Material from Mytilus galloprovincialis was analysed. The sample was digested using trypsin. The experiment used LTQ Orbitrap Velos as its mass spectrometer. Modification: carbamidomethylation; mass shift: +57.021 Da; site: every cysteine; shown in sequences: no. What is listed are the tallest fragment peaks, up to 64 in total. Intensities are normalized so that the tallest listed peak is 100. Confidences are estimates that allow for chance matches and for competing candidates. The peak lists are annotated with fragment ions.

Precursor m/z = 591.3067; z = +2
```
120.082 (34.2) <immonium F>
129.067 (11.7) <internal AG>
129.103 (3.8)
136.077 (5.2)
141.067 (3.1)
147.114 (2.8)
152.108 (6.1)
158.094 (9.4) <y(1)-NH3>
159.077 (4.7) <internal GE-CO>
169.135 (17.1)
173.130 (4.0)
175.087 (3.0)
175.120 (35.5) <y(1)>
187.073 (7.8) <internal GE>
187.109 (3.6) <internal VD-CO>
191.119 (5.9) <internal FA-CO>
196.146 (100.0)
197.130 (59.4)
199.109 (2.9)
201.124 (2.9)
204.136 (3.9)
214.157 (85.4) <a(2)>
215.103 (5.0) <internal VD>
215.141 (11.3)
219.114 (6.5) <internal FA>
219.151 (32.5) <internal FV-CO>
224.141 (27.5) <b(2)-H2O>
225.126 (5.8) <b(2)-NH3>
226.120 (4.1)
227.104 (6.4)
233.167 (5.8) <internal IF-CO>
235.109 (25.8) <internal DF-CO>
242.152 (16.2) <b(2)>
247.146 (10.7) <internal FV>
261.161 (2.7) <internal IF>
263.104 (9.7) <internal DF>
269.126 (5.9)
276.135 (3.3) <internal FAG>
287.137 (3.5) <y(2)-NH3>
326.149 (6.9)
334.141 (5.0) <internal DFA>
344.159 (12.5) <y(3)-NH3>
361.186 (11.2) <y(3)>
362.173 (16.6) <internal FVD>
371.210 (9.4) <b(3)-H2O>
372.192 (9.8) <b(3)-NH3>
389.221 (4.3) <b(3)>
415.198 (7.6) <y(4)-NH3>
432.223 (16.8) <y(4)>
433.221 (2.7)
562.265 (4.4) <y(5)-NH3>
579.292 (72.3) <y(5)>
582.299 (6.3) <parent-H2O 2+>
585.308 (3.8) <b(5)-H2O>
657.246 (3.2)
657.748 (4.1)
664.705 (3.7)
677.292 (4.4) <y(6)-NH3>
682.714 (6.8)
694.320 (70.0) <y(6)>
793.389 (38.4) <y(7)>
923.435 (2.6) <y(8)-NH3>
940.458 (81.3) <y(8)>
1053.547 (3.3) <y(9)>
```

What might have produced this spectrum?
  QIFVDFAGER	99%